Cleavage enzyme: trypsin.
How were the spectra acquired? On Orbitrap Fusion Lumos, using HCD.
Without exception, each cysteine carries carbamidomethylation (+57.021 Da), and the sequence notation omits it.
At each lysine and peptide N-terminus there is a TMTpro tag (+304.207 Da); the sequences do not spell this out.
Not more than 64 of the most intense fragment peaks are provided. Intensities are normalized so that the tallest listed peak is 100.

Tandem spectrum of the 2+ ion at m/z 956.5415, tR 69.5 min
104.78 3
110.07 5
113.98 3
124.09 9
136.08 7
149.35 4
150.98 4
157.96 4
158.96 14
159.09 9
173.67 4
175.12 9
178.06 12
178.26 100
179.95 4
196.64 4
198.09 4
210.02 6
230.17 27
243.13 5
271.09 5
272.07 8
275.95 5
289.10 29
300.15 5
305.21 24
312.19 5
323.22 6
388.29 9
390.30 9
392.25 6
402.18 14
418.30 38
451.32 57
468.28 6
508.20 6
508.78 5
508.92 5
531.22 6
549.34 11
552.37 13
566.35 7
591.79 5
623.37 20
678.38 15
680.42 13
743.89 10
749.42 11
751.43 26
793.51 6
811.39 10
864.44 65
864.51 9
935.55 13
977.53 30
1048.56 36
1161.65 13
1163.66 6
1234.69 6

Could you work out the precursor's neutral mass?
By the relation M = (m/z − 1.00728) × 2, M is 1911.068 Da.

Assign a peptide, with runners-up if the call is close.
LMEADIAIQGDK - 0.99

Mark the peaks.
864.44 b5, 451.32 y1, 418.30 b1, 1048.56 b7, 977.53 b6, 751.43 y4, 305.21 intact tag, 623.37 y3, 678.38 b3, 1161.65 b8, 935.55 y6, 549.34 b2, 749.42 b4, 864.51 y5, 390.30 a1, 566.35 y2, 468.28 y6^2, 1163.66 y8, 1234.69 y9, 300.15 internal-ADI

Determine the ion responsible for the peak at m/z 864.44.
That's b5 at m/z 864.44, in other words the first 5 residues (LMEAD), charge 1+.

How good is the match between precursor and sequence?
Against the calculated m/z of 956.5389, the error is +2.7 ppm.

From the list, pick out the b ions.
b1, b2, b3, b4, b5, b6, b7 and b8.

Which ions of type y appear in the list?
y1, y2, y3, y4, y5, y6, y8 and y9.